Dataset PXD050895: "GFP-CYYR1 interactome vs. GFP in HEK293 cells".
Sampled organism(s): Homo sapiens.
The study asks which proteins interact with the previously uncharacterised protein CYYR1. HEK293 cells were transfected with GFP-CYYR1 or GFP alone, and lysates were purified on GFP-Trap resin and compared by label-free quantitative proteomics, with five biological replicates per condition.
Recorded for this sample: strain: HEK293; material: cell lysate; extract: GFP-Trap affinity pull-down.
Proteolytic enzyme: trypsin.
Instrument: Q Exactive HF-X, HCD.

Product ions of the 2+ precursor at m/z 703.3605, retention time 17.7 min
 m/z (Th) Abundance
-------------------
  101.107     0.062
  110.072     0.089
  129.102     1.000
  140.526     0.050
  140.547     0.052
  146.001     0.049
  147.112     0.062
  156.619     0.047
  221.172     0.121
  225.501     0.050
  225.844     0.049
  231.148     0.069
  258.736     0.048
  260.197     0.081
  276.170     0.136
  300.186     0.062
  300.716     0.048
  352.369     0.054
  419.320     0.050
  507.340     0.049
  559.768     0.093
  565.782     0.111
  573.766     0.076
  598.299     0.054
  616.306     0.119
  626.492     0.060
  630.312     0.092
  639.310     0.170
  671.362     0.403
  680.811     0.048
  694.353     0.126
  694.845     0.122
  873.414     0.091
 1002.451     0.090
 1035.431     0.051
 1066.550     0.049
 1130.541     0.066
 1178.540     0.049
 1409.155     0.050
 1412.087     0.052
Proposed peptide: KFKEAEEM[Oxidation]HIK
Probability: 0.99
Mods: oxidation on M8 | Elemental formula: C62H100N16O19S | Precursor error: -0.5 ppm | Protein match: Amyloid protein-binding protein 2 (APPBP2, Q92624) | Residues: 444-454 | Measured neutral mass: 1404.706 Da
Peak labels:
- y1, 147.112
- y2, 260.197
- y7, 873.414
- y8, 1002.451
- y9, 1130.541
- y9^2, 565.782
- y10^2, 639.310
- b2, 276.170
- b9^2, 573.766
- b10^2, 630.312
- y1-18, 129.102
- y9-64, 1066.550
- a1, 101.107
- prec-64^2, 671.362
- prec-18^2, 694.353
- prec-17^2, 694.845
- immonium H, 110.072